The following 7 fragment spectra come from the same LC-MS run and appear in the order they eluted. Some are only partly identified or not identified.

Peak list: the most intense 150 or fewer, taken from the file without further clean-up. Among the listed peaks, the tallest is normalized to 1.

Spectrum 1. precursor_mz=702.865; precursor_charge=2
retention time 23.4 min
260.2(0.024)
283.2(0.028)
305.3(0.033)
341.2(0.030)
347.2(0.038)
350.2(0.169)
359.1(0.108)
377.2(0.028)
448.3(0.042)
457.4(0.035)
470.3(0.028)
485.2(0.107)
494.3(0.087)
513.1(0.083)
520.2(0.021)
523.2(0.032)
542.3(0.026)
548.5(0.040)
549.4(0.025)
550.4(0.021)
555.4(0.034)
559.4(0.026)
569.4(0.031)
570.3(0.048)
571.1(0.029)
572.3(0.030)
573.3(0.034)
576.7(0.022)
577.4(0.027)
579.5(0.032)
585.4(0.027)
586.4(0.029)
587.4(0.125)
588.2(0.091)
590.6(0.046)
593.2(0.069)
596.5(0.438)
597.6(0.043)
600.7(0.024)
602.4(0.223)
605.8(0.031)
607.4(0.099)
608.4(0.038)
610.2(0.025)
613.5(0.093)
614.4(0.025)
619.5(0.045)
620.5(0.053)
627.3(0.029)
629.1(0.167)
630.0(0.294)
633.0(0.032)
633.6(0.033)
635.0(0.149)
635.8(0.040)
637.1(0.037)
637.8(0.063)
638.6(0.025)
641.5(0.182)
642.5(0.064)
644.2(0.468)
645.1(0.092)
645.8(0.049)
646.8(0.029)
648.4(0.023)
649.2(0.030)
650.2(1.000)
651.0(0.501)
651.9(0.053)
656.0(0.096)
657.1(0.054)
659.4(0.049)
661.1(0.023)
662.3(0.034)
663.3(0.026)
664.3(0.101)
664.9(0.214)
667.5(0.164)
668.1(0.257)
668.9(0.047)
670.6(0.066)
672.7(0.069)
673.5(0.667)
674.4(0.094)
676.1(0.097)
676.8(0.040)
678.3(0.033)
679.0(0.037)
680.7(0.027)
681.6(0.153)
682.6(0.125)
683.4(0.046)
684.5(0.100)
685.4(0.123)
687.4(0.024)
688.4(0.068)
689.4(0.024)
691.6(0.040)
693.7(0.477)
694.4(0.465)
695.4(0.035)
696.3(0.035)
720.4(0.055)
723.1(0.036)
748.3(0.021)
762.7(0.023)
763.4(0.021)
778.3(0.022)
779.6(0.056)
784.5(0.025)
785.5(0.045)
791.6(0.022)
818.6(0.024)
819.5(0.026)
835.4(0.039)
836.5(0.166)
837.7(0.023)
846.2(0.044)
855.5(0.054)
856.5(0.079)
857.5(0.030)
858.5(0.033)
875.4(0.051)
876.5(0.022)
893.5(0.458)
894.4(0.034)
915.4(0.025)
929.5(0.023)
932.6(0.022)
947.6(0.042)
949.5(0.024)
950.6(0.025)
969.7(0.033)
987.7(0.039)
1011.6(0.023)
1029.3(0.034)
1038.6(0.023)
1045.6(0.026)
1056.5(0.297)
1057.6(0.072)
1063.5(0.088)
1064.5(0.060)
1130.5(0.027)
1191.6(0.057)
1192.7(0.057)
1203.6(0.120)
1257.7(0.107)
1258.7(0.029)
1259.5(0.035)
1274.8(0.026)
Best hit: LVQNNDILM(ox)AEK selected as M+1, 99%
PTMs: oxidation on M9
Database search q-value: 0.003
Stretches of unproven order: L1-V2, A10-E11
Ion assignments: y3+ at 347.2 | y4+ at 494.3 | y5+ at 607.4 | y6+ at 720.4 | y7+ at 835.4 | y8+ at 949.5 | y9+ at 1063.5 | y10+ at 1191.6 | y10++ at 596.5 | b3+ at 341.2 | b5+ at 569.4 | b6+ at 684.5 | b11+ at 1257.7 | y10-H2O++ at 587.4 | b8-NH3+ at 893.5 | precursor-H2O++ at 693.7 | y5+ 13C at 608.4 | b8-NH3+ 13C at 894.4 | y9+ 13C at 1064.5 | b11+ 13C at 1258.7

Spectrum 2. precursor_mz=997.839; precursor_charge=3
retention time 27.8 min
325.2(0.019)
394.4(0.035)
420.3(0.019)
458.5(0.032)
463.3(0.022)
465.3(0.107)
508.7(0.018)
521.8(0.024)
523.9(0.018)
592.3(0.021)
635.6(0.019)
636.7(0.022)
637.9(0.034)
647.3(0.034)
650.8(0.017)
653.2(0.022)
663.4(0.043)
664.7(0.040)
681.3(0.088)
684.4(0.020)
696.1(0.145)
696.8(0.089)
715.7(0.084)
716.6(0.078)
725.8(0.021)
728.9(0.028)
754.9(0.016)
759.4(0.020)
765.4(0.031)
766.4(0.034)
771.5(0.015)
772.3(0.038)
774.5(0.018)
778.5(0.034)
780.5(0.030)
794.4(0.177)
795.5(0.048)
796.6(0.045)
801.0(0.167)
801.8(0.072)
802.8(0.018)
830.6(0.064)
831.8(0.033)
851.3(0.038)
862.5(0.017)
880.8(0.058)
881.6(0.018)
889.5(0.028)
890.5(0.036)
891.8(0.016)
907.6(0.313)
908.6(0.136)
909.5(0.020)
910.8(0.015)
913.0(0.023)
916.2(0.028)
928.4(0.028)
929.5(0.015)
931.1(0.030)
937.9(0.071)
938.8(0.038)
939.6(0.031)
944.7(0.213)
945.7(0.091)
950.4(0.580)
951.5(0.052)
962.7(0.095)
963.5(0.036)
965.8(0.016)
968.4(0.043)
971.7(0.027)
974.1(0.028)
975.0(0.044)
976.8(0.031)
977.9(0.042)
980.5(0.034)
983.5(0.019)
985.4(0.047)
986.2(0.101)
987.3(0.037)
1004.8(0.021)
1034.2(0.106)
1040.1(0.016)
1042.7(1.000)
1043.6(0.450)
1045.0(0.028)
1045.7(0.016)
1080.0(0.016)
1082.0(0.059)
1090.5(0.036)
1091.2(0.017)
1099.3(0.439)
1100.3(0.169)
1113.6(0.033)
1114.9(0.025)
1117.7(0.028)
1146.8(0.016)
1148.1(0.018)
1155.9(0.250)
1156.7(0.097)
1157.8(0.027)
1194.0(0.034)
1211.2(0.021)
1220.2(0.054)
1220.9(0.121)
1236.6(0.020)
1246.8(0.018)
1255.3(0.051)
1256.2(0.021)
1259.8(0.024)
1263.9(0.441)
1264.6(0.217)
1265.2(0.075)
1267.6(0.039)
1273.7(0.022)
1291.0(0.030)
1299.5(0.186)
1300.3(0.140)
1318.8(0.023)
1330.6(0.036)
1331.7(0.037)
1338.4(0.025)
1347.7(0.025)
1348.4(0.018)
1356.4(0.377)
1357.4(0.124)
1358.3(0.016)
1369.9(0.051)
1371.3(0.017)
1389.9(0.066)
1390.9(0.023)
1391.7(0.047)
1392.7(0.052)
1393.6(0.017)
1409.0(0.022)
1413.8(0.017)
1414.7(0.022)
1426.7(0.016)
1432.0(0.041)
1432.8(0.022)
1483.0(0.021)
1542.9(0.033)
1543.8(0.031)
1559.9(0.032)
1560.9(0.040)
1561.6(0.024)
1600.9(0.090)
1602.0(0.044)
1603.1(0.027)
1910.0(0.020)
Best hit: AAHNASEILPLNSIQTGC(cam)APDDKEAVIR selected as M+1, 98%
PTMs: carbamidomethylation on C18
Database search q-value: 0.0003
Stretches of unproven order: P10-L11, N12-S13, I14-G17, A19-D21, K23-E24, A25-R28
Ion assignments: y4+ at 458.5 | y6+ at 715.7 | y7+ at 830.6 | y10+ at 1113.6 | y11+ at 1273.7 | y20++ at 1099.3 | y21++ at 1155.9 | y22++ at 1220.2 | y23++ at 1263.9 | y24++ at 1299.5 | y25++ at 1356.4 | y26+++ at 950.4 | b4+ at 394.4 | b5+ at 465.3 | b7+ at 681.3 | b8+ at 794.4 | b9+ at 907.6 | b11+ at 1117.7 | b13+ at 1318.8 | b9-NH3+ at 890.5 | y9+ or y19++ at 1042.7 | b8+ 13C at 795.5 | y7+ 13C at 831.8 | b9+ 13C at 908.6

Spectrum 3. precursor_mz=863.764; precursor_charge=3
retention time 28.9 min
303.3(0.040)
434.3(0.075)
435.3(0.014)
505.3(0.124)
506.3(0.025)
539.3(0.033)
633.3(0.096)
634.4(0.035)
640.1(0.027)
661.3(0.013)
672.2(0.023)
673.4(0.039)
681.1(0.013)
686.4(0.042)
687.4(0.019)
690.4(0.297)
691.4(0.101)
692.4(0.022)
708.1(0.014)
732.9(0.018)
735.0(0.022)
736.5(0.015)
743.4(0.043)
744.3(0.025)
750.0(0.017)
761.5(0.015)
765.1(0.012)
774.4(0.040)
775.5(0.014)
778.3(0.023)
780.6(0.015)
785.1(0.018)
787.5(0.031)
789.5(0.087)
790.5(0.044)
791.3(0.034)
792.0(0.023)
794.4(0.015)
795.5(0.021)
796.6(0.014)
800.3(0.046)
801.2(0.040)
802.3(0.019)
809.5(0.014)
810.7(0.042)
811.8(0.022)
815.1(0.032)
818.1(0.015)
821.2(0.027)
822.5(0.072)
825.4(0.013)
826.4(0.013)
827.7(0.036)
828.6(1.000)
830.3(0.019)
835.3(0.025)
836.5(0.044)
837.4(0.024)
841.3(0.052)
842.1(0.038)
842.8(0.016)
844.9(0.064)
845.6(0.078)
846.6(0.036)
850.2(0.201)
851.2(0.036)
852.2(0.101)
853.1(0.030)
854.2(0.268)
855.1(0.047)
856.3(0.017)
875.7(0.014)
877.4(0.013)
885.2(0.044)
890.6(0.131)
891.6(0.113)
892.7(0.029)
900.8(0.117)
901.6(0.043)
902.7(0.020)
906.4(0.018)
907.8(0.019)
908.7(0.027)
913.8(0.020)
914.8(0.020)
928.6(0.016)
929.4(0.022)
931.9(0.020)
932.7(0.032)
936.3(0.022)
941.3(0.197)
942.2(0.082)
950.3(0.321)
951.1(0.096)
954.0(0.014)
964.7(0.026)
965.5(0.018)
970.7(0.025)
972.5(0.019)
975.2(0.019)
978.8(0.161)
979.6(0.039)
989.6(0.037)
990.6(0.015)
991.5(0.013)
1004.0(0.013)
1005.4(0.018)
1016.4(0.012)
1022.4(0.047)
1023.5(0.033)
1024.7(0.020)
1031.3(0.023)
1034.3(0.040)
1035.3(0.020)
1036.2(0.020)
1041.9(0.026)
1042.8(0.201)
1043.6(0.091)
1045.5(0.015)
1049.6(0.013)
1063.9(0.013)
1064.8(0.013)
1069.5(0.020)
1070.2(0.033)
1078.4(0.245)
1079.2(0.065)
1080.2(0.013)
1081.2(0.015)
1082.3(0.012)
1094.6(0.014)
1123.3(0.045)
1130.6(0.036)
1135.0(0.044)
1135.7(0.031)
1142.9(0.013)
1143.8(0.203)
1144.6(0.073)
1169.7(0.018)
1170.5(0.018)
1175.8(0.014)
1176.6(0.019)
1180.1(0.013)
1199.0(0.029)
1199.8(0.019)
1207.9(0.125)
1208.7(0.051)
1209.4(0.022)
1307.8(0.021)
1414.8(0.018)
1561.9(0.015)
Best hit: IFREDLPVNEEAGEVTVGQAMQR selected as M+1, 98%
PTMs: none
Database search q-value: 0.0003
Stretches of unproven order: I1-D5, P7-V8, N9-E14
Ion assignments: y2+ at 303.3 | y3+ at 434.3 | y4+ at 505.3 | y5+ at 633.3 | y6+ at 690.4 | y7+ at 789.5 | y8+ at 890.6 | y9+ at 989.6 | y18++ at 964.7 | b6+ at 774.4 | b8+ at 970.7 | b15++ at 850.2 | b16++ at 900.8 | b17++ at 950.3 | b18++ at 978.8 | b19++ at 1042.8 | b20++ at 1078.4 | b21++ at 1143.8 | b22++ at 1207.9 | y6-NH3+ at 673.4 | b17-H2O++ at 941.3 | y3+ 13C at 435.3 | y4+ 13C at 506.3 | y5+ 13C at 634.4 | y6+ 13C at 691.4 | b6+ 13C at 775.5 | y7+ 13C at 790.5 | y9+ 13C at 990.6

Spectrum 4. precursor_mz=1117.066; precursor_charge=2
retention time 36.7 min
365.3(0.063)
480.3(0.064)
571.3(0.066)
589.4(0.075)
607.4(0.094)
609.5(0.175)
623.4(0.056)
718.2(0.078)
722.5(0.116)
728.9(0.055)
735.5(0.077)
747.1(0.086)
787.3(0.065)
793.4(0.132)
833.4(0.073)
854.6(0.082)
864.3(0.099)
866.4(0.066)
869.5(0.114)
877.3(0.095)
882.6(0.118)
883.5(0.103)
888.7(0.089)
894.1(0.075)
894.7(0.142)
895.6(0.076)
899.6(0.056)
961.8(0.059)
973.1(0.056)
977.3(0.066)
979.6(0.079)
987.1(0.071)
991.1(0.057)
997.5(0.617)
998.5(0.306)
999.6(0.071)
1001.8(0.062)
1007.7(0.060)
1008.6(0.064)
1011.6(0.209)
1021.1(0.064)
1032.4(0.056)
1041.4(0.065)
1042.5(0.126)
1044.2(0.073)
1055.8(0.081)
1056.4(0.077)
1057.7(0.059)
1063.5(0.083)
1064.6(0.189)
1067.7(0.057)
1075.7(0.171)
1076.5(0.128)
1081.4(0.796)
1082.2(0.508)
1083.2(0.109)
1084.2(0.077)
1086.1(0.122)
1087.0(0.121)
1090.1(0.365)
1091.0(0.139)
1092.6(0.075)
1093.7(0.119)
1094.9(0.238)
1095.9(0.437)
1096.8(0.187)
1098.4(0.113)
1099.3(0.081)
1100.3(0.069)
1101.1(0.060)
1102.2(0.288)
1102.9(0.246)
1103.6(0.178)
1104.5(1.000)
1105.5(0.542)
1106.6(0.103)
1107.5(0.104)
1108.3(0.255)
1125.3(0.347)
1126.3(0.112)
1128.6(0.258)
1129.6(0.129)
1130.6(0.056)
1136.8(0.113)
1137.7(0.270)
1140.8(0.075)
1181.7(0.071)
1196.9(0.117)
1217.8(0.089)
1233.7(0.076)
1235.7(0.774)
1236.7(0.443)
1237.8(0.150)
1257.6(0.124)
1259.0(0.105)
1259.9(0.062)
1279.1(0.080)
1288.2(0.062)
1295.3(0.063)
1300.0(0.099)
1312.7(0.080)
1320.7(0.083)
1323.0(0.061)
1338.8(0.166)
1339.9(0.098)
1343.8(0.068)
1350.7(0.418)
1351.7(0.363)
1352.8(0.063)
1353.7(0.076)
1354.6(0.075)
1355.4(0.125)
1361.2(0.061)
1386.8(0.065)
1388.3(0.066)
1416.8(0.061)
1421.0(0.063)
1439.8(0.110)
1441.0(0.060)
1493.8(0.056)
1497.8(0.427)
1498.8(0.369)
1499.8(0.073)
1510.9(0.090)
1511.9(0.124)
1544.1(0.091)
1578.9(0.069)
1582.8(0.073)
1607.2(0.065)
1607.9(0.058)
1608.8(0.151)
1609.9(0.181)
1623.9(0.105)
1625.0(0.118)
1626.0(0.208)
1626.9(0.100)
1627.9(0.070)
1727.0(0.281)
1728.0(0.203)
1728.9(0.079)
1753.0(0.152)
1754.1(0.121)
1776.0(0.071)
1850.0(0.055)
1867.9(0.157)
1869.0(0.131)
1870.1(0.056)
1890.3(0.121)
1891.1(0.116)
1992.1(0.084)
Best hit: KLTYTQFDMPLTAIEDFAK selected as M+1, 99%
PTMs: none
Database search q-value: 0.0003
Stretches of unproven order: K1-Y4, F17-K19
Ion assignments: y3+ at 365.3 | y4+ at 480.3 | y6+ at 722.5 | y7+ at 793.4 | y9+ at 1007.7 | y10+ at 1104.5 | y11+ at 1235.7 | y12+ at 1350.7 | y13+ at 1497.8 | y15+ at 1727.0 | b5+ at 607.4 | b6+ at 735.5 | b7+ at 882.6 | b8+ at 997.5 | b9+ at 1128.6 | b11+ at 1338.8 | b12+ at 1439.8 | b13+ at 1510.9 | b14+ at 1623.9 | b15+ at 1753.0 | b16+ at 1867.9 | y14-NH3+ at 1608.8 | b5-H2O+ at 589.4 | b8-H2O+ at 979.6 | b11-H2O+ at 1320.7 | b13-NH3+ at 1493.8 | b16-H2O+ at 1850.0 | a7+ at 854.6 | y5+ or y11-H2O++ at 609.5 | precursor-H2O++ at 1107.5 | b8+ 13C at 998.5 | y10+ 13C at 1105.5 | b9+ 13C at 1129.6 | y11+ 13C at 1236.7 | b11+ 13C at 1339.9 | y12+ 13C at 1351.7 | y13+ 13C at 1498.8 | y14-NH3+ 13C at 1609.9 | b14+ 13C at 1625.0 | y15+ 13C at 1728.0 | b15+ 13C at 1754.1 | b16+ 13C at 1869.0

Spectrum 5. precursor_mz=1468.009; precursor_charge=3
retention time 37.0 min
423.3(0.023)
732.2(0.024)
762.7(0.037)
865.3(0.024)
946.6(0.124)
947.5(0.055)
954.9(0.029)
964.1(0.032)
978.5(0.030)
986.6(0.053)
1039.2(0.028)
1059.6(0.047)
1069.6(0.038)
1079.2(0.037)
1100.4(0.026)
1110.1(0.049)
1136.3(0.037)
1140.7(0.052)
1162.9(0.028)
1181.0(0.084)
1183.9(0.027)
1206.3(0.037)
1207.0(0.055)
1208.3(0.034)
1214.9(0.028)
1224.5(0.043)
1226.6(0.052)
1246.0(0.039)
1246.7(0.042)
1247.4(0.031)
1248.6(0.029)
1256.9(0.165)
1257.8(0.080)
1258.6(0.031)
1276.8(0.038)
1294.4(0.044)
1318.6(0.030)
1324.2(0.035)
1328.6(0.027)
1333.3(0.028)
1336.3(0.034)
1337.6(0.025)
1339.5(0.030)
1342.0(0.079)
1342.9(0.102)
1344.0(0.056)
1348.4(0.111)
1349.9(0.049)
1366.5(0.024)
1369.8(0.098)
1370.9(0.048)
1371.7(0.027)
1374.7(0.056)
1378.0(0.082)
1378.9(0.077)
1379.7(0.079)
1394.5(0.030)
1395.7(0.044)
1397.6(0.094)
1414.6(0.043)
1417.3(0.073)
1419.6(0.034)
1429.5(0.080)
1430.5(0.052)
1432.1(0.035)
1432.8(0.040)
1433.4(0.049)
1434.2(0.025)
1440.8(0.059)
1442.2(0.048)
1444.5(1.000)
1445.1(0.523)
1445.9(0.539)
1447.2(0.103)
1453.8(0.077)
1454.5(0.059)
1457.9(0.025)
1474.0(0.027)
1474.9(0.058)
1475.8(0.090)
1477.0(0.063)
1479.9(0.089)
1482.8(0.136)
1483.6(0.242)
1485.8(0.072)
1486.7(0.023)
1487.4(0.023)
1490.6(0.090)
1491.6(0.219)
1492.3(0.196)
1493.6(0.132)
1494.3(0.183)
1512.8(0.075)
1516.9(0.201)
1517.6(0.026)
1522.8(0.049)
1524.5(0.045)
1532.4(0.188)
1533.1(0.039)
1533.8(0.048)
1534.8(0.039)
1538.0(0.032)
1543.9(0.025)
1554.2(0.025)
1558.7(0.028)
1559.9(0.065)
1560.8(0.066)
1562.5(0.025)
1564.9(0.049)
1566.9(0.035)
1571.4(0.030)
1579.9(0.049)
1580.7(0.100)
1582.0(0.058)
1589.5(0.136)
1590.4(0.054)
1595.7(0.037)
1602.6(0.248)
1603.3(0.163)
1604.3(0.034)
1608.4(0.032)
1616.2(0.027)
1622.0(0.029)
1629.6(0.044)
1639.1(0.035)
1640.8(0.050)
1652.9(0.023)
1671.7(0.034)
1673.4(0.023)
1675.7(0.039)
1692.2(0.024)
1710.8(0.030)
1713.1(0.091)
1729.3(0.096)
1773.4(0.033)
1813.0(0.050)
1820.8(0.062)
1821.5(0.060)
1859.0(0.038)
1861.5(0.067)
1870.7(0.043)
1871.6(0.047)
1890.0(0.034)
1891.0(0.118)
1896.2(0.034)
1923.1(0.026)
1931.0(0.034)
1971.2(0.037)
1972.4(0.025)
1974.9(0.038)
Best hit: LMDTSDVTDFVNN(deam)SAYDTPDLDKTKEDFYLPQVAMC(cam)LK selected as M+1, 60%; LMDTSDVTDFVN(deam)NSAYDTPDLDKTKEDFYLPQVAMC(cam)LK selected as M+1, 10%
Ion assignments, taking the likeliest candidate: y8+ at 946.6 | y9+ at 1059.6 | y11+ at 1369.8 | y21++ at 1256.9 | y26++ at 1532.4 | y27++ at 1589.5 | b9+ at 978.5 | b11+ at 1224.5 | b13+ at 1453.8 | b27++ at 1516.9 | y8+ 13C at 947.5 | y11+ 13C at 1370.9

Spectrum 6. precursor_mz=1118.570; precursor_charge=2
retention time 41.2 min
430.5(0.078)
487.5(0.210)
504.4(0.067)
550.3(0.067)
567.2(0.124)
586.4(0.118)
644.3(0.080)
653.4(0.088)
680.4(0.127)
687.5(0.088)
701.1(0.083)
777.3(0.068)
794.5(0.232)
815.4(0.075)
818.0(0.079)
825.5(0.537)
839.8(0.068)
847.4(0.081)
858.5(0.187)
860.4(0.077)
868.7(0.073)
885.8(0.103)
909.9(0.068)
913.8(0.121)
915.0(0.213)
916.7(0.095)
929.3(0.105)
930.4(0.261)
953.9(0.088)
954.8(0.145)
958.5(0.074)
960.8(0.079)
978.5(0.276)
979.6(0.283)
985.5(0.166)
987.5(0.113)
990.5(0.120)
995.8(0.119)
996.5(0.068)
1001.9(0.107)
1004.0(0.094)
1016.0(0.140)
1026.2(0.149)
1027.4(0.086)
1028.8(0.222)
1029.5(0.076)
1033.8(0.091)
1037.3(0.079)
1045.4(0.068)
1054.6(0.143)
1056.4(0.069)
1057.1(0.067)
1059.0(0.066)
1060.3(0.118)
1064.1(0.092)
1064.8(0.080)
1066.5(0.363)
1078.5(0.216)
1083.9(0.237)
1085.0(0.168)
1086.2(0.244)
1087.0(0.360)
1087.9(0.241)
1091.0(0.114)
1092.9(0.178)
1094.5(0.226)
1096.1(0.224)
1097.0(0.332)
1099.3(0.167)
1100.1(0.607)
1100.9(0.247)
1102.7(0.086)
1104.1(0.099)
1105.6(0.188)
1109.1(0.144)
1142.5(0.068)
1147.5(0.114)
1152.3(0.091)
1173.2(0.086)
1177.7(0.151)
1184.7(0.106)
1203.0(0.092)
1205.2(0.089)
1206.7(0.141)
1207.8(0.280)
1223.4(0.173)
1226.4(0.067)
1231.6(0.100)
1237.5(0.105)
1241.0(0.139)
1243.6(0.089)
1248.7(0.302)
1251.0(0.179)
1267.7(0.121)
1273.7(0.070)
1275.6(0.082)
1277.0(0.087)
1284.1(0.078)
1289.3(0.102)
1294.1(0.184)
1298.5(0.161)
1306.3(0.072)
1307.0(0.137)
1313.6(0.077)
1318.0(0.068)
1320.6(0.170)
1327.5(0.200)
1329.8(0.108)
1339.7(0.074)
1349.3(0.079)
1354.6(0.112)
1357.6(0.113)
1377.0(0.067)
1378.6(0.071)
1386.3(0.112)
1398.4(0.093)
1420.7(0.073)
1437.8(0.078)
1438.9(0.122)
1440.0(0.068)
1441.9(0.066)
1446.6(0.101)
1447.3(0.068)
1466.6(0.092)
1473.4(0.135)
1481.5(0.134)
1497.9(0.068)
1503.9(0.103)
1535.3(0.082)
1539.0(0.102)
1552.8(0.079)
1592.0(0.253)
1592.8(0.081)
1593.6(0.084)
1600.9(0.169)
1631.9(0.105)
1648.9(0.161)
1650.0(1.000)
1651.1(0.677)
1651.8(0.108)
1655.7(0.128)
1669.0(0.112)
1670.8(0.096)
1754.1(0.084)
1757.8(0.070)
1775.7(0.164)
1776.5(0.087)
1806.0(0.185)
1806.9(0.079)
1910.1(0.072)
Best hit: DLEEVPDMVLDALN(deam)IHPVSK selected as M+1, 90%
PTMs: deamidation on N14
Stretches of unproven order: D1-E4, A12-N14, P17-K20
Ion assignments: y4+ at 430.5 | y6+ at 680.4 | y9+ at 979.6 | y10+ at 1094.5 | y11+ at 1207.8 | y12+ at 1307.0 | y13+ at 1437.8 | y14+ at 1552.8 | y15+ at 1650.0 | y15++ at 825.5 | b4+ at 487.5 | b5+ at 586.4 | b15+ at 1669.0 | b16+ at 1806.0 | y5-NH3+ at 550.3 | precursor-H2O++ at 1109.1 | y15+ 13C at 1651.1 | b16+ 13C at 1806.9

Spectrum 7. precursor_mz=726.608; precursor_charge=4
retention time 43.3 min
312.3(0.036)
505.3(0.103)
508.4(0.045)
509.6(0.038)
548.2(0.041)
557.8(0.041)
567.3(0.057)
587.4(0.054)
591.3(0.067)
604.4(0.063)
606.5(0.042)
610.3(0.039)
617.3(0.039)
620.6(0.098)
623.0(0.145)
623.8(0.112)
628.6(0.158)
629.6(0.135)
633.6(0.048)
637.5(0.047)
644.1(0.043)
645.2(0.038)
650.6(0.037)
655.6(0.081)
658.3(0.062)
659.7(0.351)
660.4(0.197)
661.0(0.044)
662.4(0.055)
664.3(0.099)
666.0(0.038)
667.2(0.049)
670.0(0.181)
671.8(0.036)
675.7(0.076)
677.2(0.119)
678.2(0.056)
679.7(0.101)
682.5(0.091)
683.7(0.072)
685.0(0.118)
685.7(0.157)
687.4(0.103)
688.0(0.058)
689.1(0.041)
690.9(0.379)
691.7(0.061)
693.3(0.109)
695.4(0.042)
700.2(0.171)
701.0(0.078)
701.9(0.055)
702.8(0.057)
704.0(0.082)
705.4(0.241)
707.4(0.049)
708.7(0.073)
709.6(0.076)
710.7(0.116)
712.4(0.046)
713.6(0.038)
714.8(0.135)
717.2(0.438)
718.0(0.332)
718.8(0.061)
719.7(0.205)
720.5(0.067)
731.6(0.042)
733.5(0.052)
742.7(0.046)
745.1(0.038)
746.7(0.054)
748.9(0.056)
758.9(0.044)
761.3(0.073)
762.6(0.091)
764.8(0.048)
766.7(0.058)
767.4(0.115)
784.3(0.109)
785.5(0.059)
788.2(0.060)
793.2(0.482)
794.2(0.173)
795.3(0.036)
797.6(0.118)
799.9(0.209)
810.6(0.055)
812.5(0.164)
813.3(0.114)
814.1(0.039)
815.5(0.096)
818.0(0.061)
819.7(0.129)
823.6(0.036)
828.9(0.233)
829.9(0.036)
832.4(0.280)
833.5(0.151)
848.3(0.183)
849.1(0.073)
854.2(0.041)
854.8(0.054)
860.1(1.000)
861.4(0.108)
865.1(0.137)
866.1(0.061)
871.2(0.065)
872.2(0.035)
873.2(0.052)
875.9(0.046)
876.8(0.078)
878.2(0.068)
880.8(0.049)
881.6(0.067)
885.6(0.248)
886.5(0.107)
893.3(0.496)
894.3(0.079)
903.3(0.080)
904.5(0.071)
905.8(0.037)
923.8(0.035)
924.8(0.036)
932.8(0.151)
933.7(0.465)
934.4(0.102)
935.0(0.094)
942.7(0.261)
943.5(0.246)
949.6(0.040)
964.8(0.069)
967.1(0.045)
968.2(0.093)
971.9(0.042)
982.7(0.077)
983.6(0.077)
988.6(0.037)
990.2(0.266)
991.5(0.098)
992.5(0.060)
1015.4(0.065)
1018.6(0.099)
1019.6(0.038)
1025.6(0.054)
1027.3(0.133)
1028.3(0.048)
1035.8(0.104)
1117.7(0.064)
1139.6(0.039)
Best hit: YQNVVDIWNNATDEVTDALLSHLDR selected as M+2, 80%
Ion assignments: y12++ at 685.0 | y14++ at 793.2 | y16++ at 885.6 | y17++ at 942.7 | y18++ at 1035.8 | y18+++ at 690.9 | y21+++ at 799.9 | b4+ at 505.3 | b5+ at 604.4 | b7+ at 832.4 | b8+ at 1018.6 | b13++ at 767.4 | y17-H2O++ at 933.7 | b7+ 13C at 833.5 | b8+ 13C at 1019.6

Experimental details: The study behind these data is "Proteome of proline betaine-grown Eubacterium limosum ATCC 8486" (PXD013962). The origin of the sample is Eubacterium limosum. Anaerobic cultures harvested at OD600 0.45; cryogrinding, RIPA and urea/thiourea lysis, TCA precipitation, trypsin digestion; 2D LC (high-pH C18, 8 fractions, then low-pH C18) on Orbitrap Fusion with CID/ETD ion-trap MS2. Sample conditions: strain: ATCC 8486; material: cells; medium: defined medium with 50 mM proline betaine; treatment: growth substrate proline betaine. The digesting enzyme was trypsin. The mass spectrometer used for acquisition was Orbitrap Fusion. Low-resolution MS/MS; allow 0.5 m/z on fragment masses.